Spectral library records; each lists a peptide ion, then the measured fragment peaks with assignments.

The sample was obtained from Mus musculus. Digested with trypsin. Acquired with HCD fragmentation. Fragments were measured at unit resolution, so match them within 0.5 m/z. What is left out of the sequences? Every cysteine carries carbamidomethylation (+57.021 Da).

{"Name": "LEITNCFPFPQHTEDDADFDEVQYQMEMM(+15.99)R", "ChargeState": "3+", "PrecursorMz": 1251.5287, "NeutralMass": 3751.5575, "mass": [120.0, 147.0, 175.0, 215.1, 232.2, 233.1, 243.1, 244.1, 275.1, 322.2, 329.1, 344.1, 345.1, 356.3, 376.2, 389.1, 390.2, 392.1, 403.1, 422.2, 431.2, 432.1, 433.3, 439.2, 440.3, 453.1, 454.1, 457.3, 458.3, 471.3, 506.2, 516.6, 518.3, 523.0, 526.1, 550.1, 554.2, 555.8, 558.1, 571.2, 572.3, 582.2, 586.3, 587.1, 606.1, 607.4, 623.2, 636.3, 637.2, 647.3, 649.2, 650.3, 688.4, 697.2, 713.1, 714.1, 715.1, 731.4, 736.4, 737.4, 743.2, 747.5, 759.4, 765.5, 766.2, 777.2, 778.4, 784.3, 806.2, 809.2, 823.2, 824.2, 831.1, 841.3, 842.3, 843.2, 845.9, 855.4, 861.3, 878.4, 880.3, 880.9, 904.9, 921.4, 932.2, 940.4, 941.3, 992.1, 1004.4, 1005.4, 1243.3, 1285.2, 1316.1, 1316.8, 1439.6, 1511.9, 1632.3, 1649.1, 1700.4, 1737.8], "ab": [9, 13, 9, 47, 12, 9, 100, 15, 13, 10, 15, 9, 11, 16, 9, 9, 9, 9, 9, 9, 12, 10, 10, 27, 9, 17, 9, 27, 11, 11, 11, 9, 15, 9, 12, 10, 13, 13, 14, 11, 12, 18, 14, 11, 13, 13, 11, 14, 10, 10, 32, 11, 12, 10, 28, 18, 9, 23, 21, 9, 18, 12, 8, 14, 11, 21, 14, 9, 18, 8, 17, 15, 12, 16, 11, 15, 9, 10, 9, 15, 10, 12, 11, 19, 11, 21, 12, 13, 21, 14, 12, 13, 28, 25, 14, 14, 9, 9, 9, 9], "ann": ["immonium F", "", "y1", "a2", "", "", "b2", "", "", "y2", "", "", "", "b3", "", "", "", "", "", "", "", "", "", "b4-18", "b4-18 M+1", "y3", "", "b4", "b4 M+1", "", "", "", "", "", "", "", "b5-17", "", "", "b5", "", "y4", "", "", "", "", "", "", "", "", "b16^3", "", "", "", "y5", "", "", "b6", "", "", "", "", "", "", "", "", "", "", "", "", "y6-18", "", "", "y6", "", "", "", "", "b7-17", "b7", "", "", "y14^2", "", "", "", "", "", "y7", "y7 M+1", "", "", "y21^2", "", "", "", "", "y26^2", "", ""]}
Est. probability: 85%
Next best: LEITNCFPFPQHTEDDADFDEVQYQMEM(+15.99)MR, 15%

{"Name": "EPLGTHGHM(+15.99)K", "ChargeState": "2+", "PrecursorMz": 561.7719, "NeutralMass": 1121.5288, "mass": [110.1, 129.1, 130.1, 147.1, 157.0, 174.1, 175.1, 181.2, 199.2, 202.2, 209.1, 212.2, 226.2, 230.2, 244.2, 259.2, 261.1, 272.1, 273.2, 274.2, 276.2, 294.1, 301.1, 302.2, 313.2, 314.1, 346.1, 367.2, 379.0, 383.4, 392.3, 397.3, 405.2, 406.2, 406.8, 407.9, 415.2, 416.1, 417.0, 424.2, 425.1, 431.2, 433.2, 434.3, 443.0, 447.8, 448.9, 453.2, 456.5, 462.2, 465.3, 468.2, 478.6, 479.8, 482.4, 483.3, 488.4, 489.5, 497.4, 500.4, 502.9, 508.0, 509.4, 511.8, 512.4, 515.5, 517.9, 520.9, 522.8, 525.1, 526.2, 527.2, 529.9, 530.8, 534.5, 535.3, 539.9, 543.5, 544.3, 545.4, 552.7, 553.4, 589.3, 617.3, 625.3, 663.3, 719.4, 774.3, 783.4, 784.3, 792.3, 793.3, 811.3, 812.3, 832.5, 896.4, 903.3, 912.4, 921.4, 922.4], "ab": [5, 9, 3, 8, 4, 7, 3, 3, 4, 11, 4, 2, 3, 3, 4, 4, 16, 3, 10, 3, 4, 11, 23, 5, 5, 2, 3, 3, 3, 3, 11, 8, 4, 8, 3, 3, 8, 3, 6, 18, 3, 3, 11, 5, 3, 3, 8, 3, 3, 2, 8, 3, 3, 10, 3, 4, 16, 6, 19, 3, 3, 2, 4, 17, 7, 4, 3, 91, 3, 3, 4, 2, 9, 4, 8, 5, 2, 31, 19, 5, 100, 74, 4, 4, 8, 8, 5, 4, 12, 6, 16, 7, 11, 5, 3, 6, 4, 2, 15, 5], "ann": ["immonium H", "y1-18", "", "y1", "", "", "", "", "a2", "", "b2-18", "", "", "", "", "", "", "", "", "", "y2-18", "y2", "", "", "", "", "", "", "", "", "y7^2", "b4", "", "", "", "", "b8^2", "", "", "", "", "y3", "", "", "", "", "", "", "", "", "", "", "", "", "", "", "y4", "y4 M+1", "y9^2", "", "", "", "", "", "", "", "", "", "", "", "", "", "", "", "", "", "", "", "", "", "prec-18^2", "", "", "b6-18", "y5", "", "", "", "y7", "y7 M+1", "", "", "b8-18", "b8-18 M+1", "", "y8", "", "", "", ""]}
Est. probability: 99%

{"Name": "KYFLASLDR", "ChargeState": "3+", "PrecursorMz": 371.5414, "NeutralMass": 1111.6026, "mass": [101.2, 110.1, 111.0, 112.1, 120.1, 129.1, 130.1, 133.1, 136.1, 147.1, 149.1, 155.1, 157.1, 158.1, 159.1, 173.1, 175.2, 176.2, 185.2, 187.1, 197.3, 199.2, 201.1, 202.3, 223.1, 225.1, 226.1, 229.2, 231.2, 233.2, 245.5, 247.2, 255.1, 264.2, 267.1, 268.1, 269.1, 270.1, 272.2, 273.1, 274.2, 275.1, 281.2, 283.2, 284.4, 285.1, 286.0, 290.1, 291.1, 292.2, 299.1, 311.1, 312.2, 316.1, 339.1, 351.3, 353.3, 354.5, 355.1, 356.1, 360.1, 363.2, 380.9, 384.3, 386.2, 403.2, 404.2, 405.2, 411.2, 421.2, 422.2, 423.1, 424.2, 439.2, 440.2, 472.3, 473.3, 490.2, 491.2, 492.2, 496.3, 500.2, 510.3, 517.3, 524.3, 525.2, 534.2, 535.3, 543.2, 544.2, 552.3, 553.2, 557.3, 561.3, 562.2, 604.4, 623.4, 630.3, 656.4, 657.4], "ab": [3, 4, 15, 2, 14, 31, 4, 2, 6, 13, 2, 4, 2, 6, 5, 15, 28, 2, 3, 2, 6, 2, 4, 2, 2, 2, 3, 2, 9, 2, 4, 3, 3, 3, 7, 2, 6, 3, 4, 10, 4, 5, 2, 7, 4, 64, 17, 22, 4, 5, 4, 6, 2, 2, 3, 2, 3, 7, 100, 41, 5, 2, 2, 2, 3, 22, 5, 3, 5, 9, 8, 2, 4, 19, 4, 4, 3, 52, 14, 3, 2, 5, 2, 2, 7, 3, 3, 3, 12, 4, 20, 7, 3, 16, 4, 2, 5, 2, 6, 2], "ann": ["", "", "", "", "immonium F", "", "", "", "immonium Y", "", "", "", "y1-18", "", "", "", "y1", "", "", "", "", "", "", "", "", "", "", "", "", "", "", "", "", "", "", "", "", "", "", "y2-17", "", "", "", "", "", "", "", "y2", "", "b2", "", "", "", "", "", "", "", "", "", "", "", "", "", "", "", "y3", "y3 M+1", "", "", "b3-18", "", "", "", "b3", "b3 M+1", "", "", "y4", "y4 M+1", "", "", "", "", "", "", "", "", "", "", "", "b4", "b4 M+1", "", "y5", "y5 M+1", "", "b5", "", "", ""]}
Est. probability: 99%

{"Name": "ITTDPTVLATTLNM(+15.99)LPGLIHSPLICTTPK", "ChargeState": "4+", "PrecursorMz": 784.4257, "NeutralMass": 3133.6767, "mass": [120.1, 142.1, 173.1, 181.1, 185.1, 187.2, 197.2, 199.1, 201.2, 215.2, 244.2, 245.2, 262.1, 268.2, 280.2, 298.2, 345.2, 355.8, 357.2, 375.2, 381.2, 395.2, 397.2, 411.2, 413.3, 421.3, 431.2, 456.8, 465.3, 482.2, 496.3, 498.4, 512.3, 514.3, 518.2, 530.6, 539.7, 540.4, 548.9, 577.3, 578.3, 579.3, 597.3, 605.3, 606.2, 607.3, 615.4, 625.4, 627.2, 630.2, 636.9, 648.4, 674.5, 680.3, 692.3, 698.3, 710.4, 711.4, 718.6, 719.4, 728.3, 729.4, 730.4, 744.5, 745.6, 758.7, 763.3, 766.4, 767.6, 768.5, 769.3, 781.4, 799.4, 823.8, 824.6, 825.5, 841.4, 842.5, 865.6, 866.5, 882.3, 891.1, 896.5, 897.7, 898.6, 902.4, 903.2, 912.5, 913.6, 922.7, 923.6, 929.5, 930.5, 946.2, 954.7, 955.5, 956.2, 960.2, 1016.5, 1533.8], "ab": [4, 6, 5, 5, 7, 29, 6, 5, 5, 23, 19, 4, 11, 7, 8, 12, 4, 5, 5, 7, 6, 5, 4, 8, 6, 7, 10, 6, 5, 7, 6, 8, 5, 4, 5, 6, 8, 8, 8, 11, 5, 5, 8, 6, 11, 4, 7, 5, 6, 4, 4, 5, 5, 4, 5, 5, 10, 5, 4, 8, 21, 11, 5, 4, 5, 8, 4, 5, 100, 28, 4, 5, 5, 15, 30, 5, 9, 5, 7, 5, 6, 5, 7, 23, 8, 4, 4, 4, 6, 10, 5, 17, 8, 5, 26, 9, 7, 5, 5, 5], "ann": ["", "", "y3^2", "", "", "a2", "b2-18", "", "", "b2", "y2", "", "", "", "", "b3-18", "y3", "", "", "", "", "", "", "", "b4-18", "", "b4", "", "", "", "", "", "", "", "", "", "", "", "", "y10^2", "", "", "", "", "y5", "y5 M+1", "", "", "", "", "", "", "", "", "", "", "b7-18", "b7-18 M+1", "", "y6", "b7", "b7 M+1", "", "", "", "", "", "", "y14^2", "", "", "", "", "y15^2", "", "", "b8", "b8 M+1", "", "", "", "", "", "y16^2", "", "", "", "", "", "", "", "y8", "y8 M+1", "", "y17^2", "", "", "", "y9", "y14"]}
Est. probability: 99%